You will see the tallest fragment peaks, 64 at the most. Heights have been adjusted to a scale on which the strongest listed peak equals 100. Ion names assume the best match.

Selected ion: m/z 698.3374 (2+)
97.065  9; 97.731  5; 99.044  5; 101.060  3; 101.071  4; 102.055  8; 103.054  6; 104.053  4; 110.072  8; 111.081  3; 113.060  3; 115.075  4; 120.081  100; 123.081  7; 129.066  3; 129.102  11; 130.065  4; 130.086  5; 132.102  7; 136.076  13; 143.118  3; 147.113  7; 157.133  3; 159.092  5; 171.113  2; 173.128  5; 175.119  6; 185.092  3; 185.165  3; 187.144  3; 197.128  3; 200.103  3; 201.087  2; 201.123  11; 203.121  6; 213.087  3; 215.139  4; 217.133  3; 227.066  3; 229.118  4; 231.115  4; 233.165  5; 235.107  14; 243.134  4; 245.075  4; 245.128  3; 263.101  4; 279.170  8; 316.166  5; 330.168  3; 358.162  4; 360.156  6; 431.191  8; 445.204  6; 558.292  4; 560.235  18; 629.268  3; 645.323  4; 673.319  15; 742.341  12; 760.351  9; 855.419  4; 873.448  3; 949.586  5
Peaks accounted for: 132.102 = y1, 279.170 = y2, 213.087 = b2, 360.156 = b3, 431.191 = b4, 560.235 = b5, 673.319 = b6, 760.351 = b7, 742.341 = b7-18, 855.419 = b8-18, 185.092 = a2, 645.323 = a6, 173.128 = int LS-28, 201.087 = int AE, 201.123 = int LS, 215.139 = int EL-28, 217.133 = int PF-28, 227.066 = int ED-18, 235.107 = int DF-28, 243.134 = int EL, 245.075 = int ED, 245.128 = int PF, 263.101 = int DF, 316.166 = int PFA, 330.168 = int ELS, 358.162 = int LED, 558.292 = int PFAEL, 102.055 = imm. E, 120.081 = imm. F
Best hit: DPFAELSLEDFL, probability 0.99
Elemental formula: C65H94N12O22; Precursor error: -0.2 ppm; Organism: Mus musculus; Order not shown by the fragments: D1-P2, L8-D10

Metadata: Sampled organism(s): Mus musculus. Experimental condition: material: whole brain; genotype: wild type (Grb2 fl/fl control). The protease here was trypsin. Precursors were fragmented using HCD; instrument: Q Exactive Plus.